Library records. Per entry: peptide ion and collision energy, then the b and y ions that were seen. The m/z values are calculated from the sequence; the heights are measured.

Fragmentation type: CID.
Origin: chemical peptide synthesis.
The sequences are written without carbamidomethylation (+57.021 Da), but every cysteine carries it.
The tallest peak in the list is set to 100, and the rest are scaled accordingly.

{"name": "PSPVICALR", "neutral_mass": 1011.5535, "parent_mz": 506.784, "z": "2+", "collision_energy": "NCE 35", "peakList": [[185.092, 10, "b2"], [359.240, 1, "y3"], [381.213, 3, "b4"], [414.742, 100, "y7++"], [458.258, 7, "y8++"], [494.297, 3, "b5"], [519.271, 6, "y4"], [632.355, 11, "y5"], [731.423, 2, "y6"], [828.476, 50, "y7"], [838.449, 1, "b8"], [915.508, 3, "y8"]]}

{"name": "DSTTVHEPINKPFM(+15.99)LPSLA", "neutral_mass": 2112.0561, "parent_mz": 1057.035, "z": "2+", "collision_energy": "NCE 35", "peakList": [[387.224, 9, "y4"], [405.162, 1, "b4"], [500.308, 4, "y5"], [504.230, 4, "b5"], [510.283, 1, "y9++"], [547.759, 1, "b10++"], [567.305, 3, "y10++"], [611.807, 7, "b11++"], [623.847, 2, "y11++"], [641.289, 13, "b6"], [647.343, 6, "y6"], [660.333, 2, "b12++"], [672.373, 3, "y12++"], [733.867, 3, "b13++"], [736.895, 3, "y13++"], [770.332, 46, "b7"], [794.412, 3, "y7"], [805.424, 9, "y14++"], [807.385, 4, "b14++"], [854.958, 18, "y15++"], [863.927, 23, "b15++"], [867.384, 9, "b8"], [891.464, 17, "y8"], [905.482, 11, "y16++"], [912.453, 8, "b16++"], [955.969, 16, "b17++"], [980.468, 34, "b9"], [999.522, 45, "y18++"], [1012.512, 100, "b18++"], [1019.559, 15, "y9"], [1094.511, 15, "b10"], [1133.602, 8, "y10"], [1222.606, 17, "b11"], [1246.686, 5, "y11"], [1319.659, 2, "b12"], [1343.739, 51, "y12"], [1466.727, 5, "b13"], [1472.782, 12, "y13"], [1609.841, 11, "y14"], [1613.763, 5, "b14"], [1708.909, 2, "y15"], [1726.847, 14, "b15"]]}

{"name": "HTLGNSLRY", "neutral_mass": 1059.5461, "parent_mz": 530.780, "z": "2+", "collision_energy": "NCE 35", "peakList": [[239.114, 46, "b2"], [440.243, 38, "b8++"], [709.363, 38, "y6"], [822.447, 100, "y7"], [923.495, 38, "y8"]]}

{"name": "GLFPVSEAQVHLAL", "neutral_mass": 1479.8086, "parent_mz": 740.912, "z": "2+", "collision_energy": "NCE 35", "peakList": [[316.223, 1, "y3"], [318.181, 5, "b3"], [415.234, 1, "b4"], [453.282, 6, "y4"], [514.302, 4, "b5"], [552.350, 5, "y5"], [582.325, 100, "y11++"], [583.304, 4, "b11++"], [601.334, 8, "b6"], [639.846, 5, "b12++"], [655.859, 50, "y12++"], [675.364, 60, "b13++"], [680.409, 9, "y6"], [712.401, 4, "y13++"], [730.377, 3, "b7"], [751.446, 7, "y7"], [801.414, 6, "b8"], [880.489, 6, "y8"], [929.473, 4, "b9"], [967.521, 15, "y9"], [1028.541, 8, "b10"], [1066.589, 3, "y10"], [1163.642, 34, "y11"], [1165.600, 4, "b11"]]}

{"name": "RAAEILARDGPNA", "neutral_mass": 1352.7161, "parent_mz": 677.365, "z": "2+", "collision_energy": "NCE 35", "peakList": [[228.146, 2, "b2"], [299.183, 1, "b3"], [301.151, 1, "y3"], [358.172, 1, "y4"], [428.225, 9, "b4"], [441.269, 4, "b8++"], [473.199, 2, "y5"], [498.783, 100, "b9++"], [527.294, 4, "b10++"], [541.309, 4, "b5"], [575.820, 3, "b11++"], [599.315, 2, "y12++"], [629.300, 7, "y6"], [632.841, 28, "b12++"], [654.393, 12, "b6"], [700.337, 8, "y7"], [725.430, 6, "b7"], [813.421, 10, "y8"], [881.532, 2, "b8"], [926.505, 13, "y9"], [996.559, 4, "b9"], [1055.548, 3, "y10"], [1126.585, 14, "y11"]]}

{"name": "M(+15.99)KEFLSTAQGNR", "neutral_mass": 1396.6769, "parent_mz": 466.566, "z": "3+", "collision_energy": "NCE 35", "peakList": [[237.625, 8, "y4++"], [273.143, 15, "y5++"], [323.667, 23, "y6++"], [333.170, 15, "b5++"], [346.183, 77, "y3"], [367.183, 31, "y7++"], [376.686, 8, "b6++"], [427.210, 15, "b7++"], [474.242, 100, "y4"], [526.758, 77, "b9++"], [545.279, 38, "y5"], [646.327, 8, "y6"], [665.333, 23, "b5"], [752.365, 15, "b6"]]}

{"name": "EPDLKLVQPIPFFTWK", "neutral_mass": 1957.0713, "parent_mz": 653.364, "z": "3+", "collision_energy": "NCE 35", "peakList": [[398.234, 1, "b7++"], [413.218, 17, "y6++"], [469.760, 4, "y7++"], [518.287, 10, "y8++"], [567.332, 5, "b10++"], [582.316, 3, "y9++"], [583.309, 1, "b5"], [825.429, 100, "y6"], [906.490, 21, "b15++"], [1035.566, 21, "y8"]]}

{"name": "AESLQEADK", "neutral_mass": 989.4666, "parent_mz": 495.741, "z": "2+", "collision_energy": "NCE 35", "peakList": [[201.087, 34, "b2"], [262.140, 4, "y2"], [288.119, 6, "b3"], [333.177, 4, "y3"], [395.701, 6, "y7++"], [401.203, 4, "b4"], [460.222, 3, "y8++"], [462.219, 12, "y4"], [529.262, 6, "b5"], [590.278, 19, "y5"], [658.304, 3, "b6"], [703.362, 12, "y6"], [729.341, 4, "b7"], [790.394, 100, "y7"], [844.368, 4, "b8"]]}

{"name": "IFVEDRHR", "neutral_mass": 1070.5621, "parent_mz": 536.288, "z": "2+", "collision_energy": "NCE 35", "peakList": [[175.119, 47, "y1"], [261.160, 24, "b2"], [292.157, 21, "y4++"], [312.178, 29, "y2"], [356.678, 3, "y5++"], [360.228, 10, "b3"], [406.212, 12, "y6++"], [449.233, 2, "b7++"], [468.279, 100, "y3"], [479.746, 10, "y7++"], [489.271, 6, "b4"], [583.306, 10, "y4"], [604.298, 30, "b5"], [712.349, 3, "y5"], [760.399, 23, "b6"], [811.417, 6, "y6"], [897.458, 64, "b7"]]}

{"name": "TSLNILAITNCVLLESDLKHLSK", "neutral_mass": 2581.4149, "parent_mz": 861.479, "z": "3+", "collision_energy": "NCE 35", "peakList": [[416.214, 4, "b4"], [484.288, 4, "y4"], [529.298, 9, "b5"], [641.872, 1, "y11++"], [642.382, 8, "b6"], [691.406, 1, "y12++"], [713.419, 7, "b7"], [725.467, 6, "y6"], [771.421, 25, "y13++"], [826.503, 7, "b8"], [828.443, 20, "y14++"], [840.494, 9, "y7"], [878.967, 32, "y15++"], [927.551, 2, "b9"], [935.509, 41, "y16++"], [971.027, 72, "y17++"], [1027.569, 100, "y18++"], [1041.594, 4, "b10"], [1050.074, 2, "b19++"], [1056.568, 4, "y9"], [1084.111, 16, "y19++"], [1118.604, 2, "b20++"], [1141.133, 9, "y20++"], [1169.652, 6, "y10"], [1197.675, 6, "y21++"], [1218.662, 2, "b22++"]]}

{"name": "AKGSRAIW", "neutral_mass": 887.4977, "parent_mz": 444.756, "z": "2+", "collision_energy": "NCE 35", "peakList": [[200.139, 14, "b2"], [205.097, 13, "y1"], [318.181, 2, "y2"], [342.711, 23, "b7++"], [409.238, 21, "y7++"], [500.294, 2, "b5"], [545.319, 2, "y4"], [571.331, 3, "b6"], [632.352, 6, "y5"], [684.415, 33, "b7"], [689.373, 100, "y6"]]}